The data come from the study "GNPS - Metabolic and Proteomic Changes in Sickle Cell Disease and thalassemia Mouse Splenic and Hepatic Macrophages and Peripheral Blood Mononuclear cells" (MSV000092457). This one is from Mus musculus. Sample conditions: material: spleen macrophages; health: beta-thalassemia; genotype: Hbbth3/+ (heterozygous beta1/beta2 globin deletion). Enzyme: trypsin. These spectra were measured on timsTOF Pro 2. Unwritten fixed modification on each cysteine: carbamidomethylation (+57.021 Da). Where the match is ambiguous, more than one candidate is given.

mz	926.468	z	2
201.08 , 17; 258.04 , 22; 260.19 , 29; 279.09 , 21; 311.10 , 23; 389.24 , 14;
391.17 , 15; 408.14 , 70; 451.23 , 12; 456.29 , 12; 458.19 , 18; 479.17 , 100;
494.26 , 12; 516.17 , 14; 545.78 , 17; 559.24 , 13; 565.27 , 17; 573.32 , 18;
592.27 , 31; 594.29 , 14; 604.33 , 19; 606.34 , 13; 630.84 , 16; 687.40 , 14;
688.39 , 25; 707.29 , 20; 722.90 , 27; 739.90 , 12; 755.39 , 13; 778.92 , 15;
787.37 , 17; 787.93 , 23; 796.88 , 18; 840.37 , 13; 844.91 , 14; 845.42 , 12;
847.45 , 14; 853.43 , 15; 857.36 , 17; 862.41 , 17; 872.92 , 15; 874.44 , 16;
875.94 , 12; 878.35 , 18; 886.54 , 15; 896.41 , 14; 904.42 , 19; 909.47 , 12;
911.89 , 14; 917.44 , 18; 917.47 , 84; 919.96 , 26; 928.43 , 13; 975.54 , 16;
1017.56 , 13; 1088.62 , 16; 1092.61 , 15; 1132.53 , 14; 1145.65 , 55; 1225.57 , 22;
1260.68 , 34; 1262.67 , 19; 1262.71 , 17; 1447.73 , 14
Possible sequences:
#1 DYEALN[+0.9840]GLKDKNTELK (0.99)
PTMs: deamidation on N6
Matched intensity: 47%
Backbone bonds with an ion: 12 of 15
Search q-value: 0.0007
Source protein: Chitinase-like protein 3 (Chil3, O35744)
Position in protein: 76-91
Measured neutral mass: 1850.921 Da
Residues the ladder does not order: D1-Y2, D10-K11, N12-T13
Peaks accounted for: y3 +ELK 389.24, y5 +NT 604.33, y7 +DK 847.45, y8 +K 975.54, y9 +L 1088.62, y10 +G 1145.65, y10^2 573.32, y11 +N[+0.9840] 1260.68, y11^2 630.84, y13^2 +AL 722.90, b2 +DY 279.09, b3 +E 408.14, b4 +A 479.17, b5 +L 592.27, b6 +N[+0.9840] 707.29, b14^2 796.88, b15^2 +L 853.43, y14-NH3^2 778.92, b15-NH3^2 844.91, precursor-H2O^2 917.47, int(EA) 201.08